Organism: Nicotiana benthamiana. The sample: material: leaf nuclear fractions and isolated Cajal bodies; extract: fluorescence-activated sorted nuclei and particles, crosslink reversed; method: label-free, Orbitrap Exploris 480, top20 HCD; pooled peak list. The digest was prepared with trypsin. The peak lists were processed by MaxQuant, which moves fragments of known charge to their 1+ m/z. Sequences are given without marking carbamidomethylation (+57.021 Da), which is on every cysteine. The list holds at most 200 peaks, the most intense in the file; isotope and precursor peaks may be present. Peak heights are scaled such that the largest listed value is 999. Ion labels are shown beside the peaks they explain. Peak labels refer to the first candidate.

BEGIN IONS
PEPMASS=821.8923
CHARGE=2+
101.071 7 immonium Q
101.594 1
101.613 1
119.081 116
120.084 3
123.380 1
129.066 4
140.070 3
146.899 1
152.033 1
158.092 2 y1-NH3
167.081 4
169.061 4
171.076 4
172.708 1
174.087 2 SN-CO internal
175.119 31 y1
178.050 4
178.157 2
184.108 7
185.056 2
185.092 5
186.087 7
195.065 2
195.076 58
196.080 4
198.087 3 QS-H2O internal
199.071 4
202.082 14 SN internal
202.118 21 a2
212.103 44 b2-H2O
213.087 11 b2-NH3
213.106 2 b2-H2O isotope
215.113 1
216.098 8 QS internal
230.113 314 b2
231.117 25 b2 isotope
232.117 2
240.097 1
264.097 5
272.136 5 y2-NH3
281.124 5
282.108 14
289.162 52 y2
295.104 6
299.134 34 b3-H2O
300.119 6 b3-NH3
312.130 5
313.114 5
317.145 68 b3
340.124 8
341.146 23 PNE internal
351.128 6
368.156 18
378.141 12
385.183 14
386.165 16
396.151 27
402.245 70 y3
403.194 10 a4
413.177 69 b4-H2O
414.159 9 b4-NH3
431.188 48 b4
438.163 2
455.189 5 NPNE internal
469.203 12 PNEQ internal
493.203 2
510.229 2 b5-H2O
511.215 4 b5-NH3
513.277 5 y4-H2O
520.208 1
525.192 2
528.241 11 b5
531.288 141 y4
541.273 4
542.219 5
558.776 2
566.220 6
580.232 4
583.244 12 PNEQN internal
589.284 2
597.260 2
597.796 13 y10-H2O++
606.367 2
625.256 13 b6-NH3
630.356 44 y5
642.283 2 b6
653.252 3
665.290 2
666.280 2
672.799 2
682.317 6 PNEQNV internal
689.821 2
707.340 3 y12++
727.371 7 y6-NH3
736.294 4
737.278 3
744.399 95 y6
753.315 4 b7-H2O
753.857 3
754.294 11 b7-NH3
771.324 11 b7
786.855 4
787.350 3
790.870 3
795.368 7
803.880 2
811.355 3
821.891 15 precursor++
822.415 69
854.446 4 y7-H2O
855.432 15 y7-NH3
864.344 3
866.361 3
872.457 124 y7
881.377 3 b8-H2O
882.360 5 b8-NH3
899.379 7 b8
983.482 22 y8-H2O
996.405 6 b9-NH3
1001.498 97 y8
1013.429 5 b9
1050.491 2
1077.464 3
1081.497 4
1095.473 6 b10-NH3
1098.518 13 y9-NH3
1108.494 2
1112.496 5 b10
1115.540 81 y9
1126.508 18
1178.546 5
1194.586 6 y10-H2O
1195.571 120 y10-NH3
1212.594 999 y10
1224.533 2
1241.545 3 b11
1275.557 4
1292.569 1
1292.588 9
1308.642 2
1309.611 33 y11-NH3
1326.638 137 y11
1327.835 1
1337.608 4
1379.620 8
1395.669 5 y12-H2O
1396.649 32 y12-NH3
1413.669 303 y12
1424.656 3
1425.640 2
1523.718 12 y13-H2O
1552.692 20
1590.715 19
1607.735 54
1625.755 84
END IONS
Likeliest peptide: TQSNPNEQNVELNR
Certainty: 99%
Elemental formula: C65H107N23O27
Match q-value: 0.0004
Source protein: Photosystem II reaction center protein L (psbL, P60145)
Residues: 2-15